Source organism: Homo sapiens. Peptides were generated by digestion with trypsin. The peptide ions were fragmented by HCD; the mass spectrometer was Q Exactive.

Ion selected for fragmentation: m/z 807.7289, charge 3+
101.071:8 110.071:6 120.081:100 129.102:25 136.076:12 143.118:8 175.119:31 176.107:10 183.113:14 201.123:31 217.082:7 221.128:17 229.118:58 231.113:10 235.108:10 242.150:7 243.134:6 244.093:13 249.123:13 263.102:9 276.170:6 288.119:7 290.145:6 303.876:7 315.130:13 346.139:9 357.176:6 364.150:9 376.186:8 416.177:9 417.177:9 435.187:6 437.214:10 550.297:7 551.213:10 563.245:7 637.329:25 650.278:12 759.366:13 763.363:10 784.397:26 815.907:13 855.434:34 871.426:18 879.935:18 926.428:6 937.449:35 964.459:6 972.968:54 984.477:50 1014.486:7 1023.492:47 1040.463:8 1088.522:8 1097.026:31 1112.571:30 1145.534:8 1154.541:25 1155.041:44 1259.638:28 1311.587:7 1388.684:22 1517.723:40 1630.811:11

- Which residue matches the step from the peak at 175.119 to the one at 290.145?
  The distance between the peaks is 115.026, which fits the residue mass of aspartate (D), 115.027.

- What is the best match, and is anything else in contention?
  IDFTADQIEEFKEAFSLFDR, probability 99%

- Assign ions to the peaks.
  {"120.081": "imm(F)", "229.118": "b2", "972.968": "y16++", "984.477": "y8", "1023.492": "y17++", "1155.041": "y19++ 13C", "1517.723": "y12", "937.449": "y15++", "855.434": "y7", "201.123": "a2", "1097.026": "y18++", "175.119": "y1", "1112.571": "y9", "1259.638": "y10", "784.397": "y6", "1154.541": "y19++", "637.329": "y5", "1388.684": "y11", "871.426": "y14-NH3++", "879.935": "y14++", "221.128": "int(FT-CO)", "249.123": "int(FT)", "815.907": "y13++", "244.093": "int(DQ)", "315.130": "int(ADQ)", "759.366": "y12++", "1630.811": "y13", "235.108": "int(FS)", "231.113": "int(FT-H2O)", "437.214": "y3", "263.102": "int(DF)", "364.150": "int(DFT)", "346.139": "int(DFT-H2O)", "416.177": "int(TADQ)", "1088.522": "y18-NH3++", "376.186": "b3", "101.071": "imm(Q)", "1145.534": "y19-H2O++", "1014.486": "y17-H2O++", "242.150": "int(QI)", "550.297": "y4", "288.119": "int(TAD)", "435.187": "int(DFTA)", "964.459": "y16-NH3++", "357.176": "int(DQI)", "290.145": "y2", "276.170": "int(FK)", "243.134": "int(IE)"}

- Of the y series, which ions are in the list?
  y1, y2, y3, y4, y5, y6, y7, y8, y9, y10, y11, y12, y13, y14, y15, y16, y17, y18 and y19.